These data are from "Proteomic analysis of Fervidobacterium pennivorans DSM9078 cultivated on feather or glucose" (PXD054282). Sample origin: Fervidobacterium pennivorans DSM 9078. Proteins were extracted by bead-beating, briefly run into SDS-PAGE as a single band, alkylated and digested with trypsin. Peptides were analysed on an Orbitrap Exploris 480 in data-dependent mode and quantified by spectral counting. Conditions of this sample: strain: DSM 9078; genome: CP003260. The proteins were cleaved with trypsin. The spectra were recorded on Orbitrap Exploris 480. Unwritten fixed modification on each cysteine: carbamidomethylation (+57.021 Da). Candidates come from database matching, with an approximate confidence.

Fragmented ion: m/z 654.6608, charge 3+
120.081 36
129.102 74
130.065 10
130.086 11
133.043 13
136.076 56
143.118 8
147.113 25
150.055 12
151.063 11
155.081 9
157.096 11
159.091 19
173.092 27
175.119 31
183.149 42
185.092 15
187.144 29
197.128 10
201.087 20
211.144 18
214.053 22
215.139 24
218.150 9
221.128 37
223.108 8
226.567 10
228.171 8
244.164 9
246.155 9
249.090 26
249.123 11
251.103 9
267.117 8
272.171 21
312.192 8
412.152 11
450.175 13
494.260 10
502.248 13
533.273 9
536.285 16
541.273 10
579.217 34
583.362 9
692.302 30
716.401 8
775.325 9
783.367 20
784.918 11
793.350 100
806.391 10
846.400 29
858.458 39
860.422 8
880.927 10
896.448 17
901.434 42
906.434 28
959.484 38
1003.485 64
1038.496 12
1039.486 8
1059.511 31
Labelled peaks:
ion	m/z
C(cam) immonium	133.043
y1	175.119
b2-NH3	211.144
b2	228.171
int. PIT	312.192
y3	450.175
y8²⁺	502.248
y4	579.217
y5	692.302
y6	793.350
b7	846.400
y7	906.434
b8	959.484
y8	1003.485
Interpretation: VKIESECLPITIECDR
Assignment confidence: 0.99
Theoretical neutral mass: 1960.9598 Da; Precursor mass error: +0.4 ppm; Matched intensity: 32%; Cleavages seen: 9 of 15; From protein: histidine kinase (Ferpe_0203, H9UA11); Location: 338-353